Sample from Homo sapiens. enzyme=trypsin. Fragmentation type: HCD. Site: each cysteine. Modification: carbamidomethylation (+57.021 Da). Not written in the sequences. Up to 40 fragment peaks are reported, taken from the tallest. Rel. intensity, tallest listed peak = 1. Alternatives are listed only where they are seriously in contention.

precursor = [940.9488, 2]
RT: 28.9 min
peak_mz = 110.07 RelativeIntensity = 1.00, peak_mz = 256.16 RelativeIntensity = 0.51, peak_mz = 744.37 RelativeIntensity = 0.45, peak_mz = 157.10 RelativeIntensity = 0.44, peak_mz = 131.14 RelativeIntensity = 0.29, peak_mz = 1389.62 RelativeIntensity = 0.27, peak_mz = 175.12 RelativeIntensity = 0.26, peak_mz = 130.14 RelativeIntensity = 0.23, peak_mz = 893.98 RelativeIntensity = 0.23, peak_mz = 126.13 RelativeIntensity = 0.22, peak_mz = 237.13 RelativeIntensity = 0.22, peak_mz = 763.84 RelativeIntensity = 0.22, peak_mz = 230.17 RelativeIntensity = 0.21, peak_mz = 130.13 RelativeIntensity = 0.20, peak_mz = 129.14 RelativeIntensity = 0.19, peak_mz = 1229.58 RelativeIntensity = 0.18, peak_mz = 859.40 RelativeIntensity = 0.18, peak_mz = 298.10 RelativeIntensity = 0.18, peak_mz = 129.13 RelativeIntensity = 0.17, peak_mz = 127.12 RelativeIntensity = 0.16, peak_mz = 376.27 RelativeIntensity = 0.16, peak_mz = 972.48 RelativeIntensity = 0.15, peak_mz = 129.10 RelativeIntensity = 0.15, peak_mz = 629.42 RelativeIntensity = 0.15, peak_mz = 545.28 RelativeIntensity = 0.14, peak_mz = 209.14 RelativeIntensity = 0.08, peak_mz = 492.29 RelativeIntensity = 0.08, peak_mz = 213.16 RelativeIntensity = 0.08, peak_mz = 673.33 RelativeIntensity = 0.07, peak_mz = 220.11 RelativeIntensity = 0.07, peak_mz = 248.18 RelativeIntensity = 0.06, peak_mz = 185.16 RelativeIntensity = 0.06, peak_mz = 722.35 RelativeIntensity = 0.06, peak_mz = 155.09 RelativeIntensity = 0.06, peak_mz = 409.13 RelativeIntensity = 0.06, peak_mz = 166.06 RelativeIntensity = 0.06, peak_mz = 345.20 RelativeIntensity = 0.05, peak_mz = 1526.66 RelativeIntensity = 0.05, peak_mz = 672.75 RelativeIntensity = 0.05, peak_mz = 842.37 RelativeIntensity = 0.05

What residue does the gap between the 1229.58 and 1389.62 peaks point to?
Between the peaks lies a gap of 160.04, matching cysteine (C) with carbamidomethylation, for which the residue mass is 160.03.

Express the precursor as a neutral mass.
1879.883 Da, calculated as (m/z − 1.00728) × 2.

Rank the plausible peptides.
[+43.0058]-LVVHCEQLDAQNQQR, probability 90%

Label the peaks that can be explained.
- y1 +R, 175.12
- y4 +NQQ, 545.28
- y5 +Q, 673.33
- y6 +A, 744.37
- y7 +D, 859.40
- y8 +L, 972.48
- y10 +EQ, 1229.58
- y11 +C, 1389.62
- y12 +H, 1526.66
- y12(2+), 763.84
- b1 +[+43.0058]-L, 157.10
- b2 +V, 256.16
- b4 +VH, 492.29
- y7-NH3, 842.37
- a1, 129.10
- VH-CO internal, 209.14
- VH internal, 237.13
- HC internal, 298.10
- immonium H, 110.07

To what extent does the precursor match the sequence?
Theory gives m/z 940.9552; the error is then -6.8 ppm.

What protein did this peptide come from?
Nucleolar pre-ribosomal-associated protein 1 (URB1, O60287), residues 964 to 978.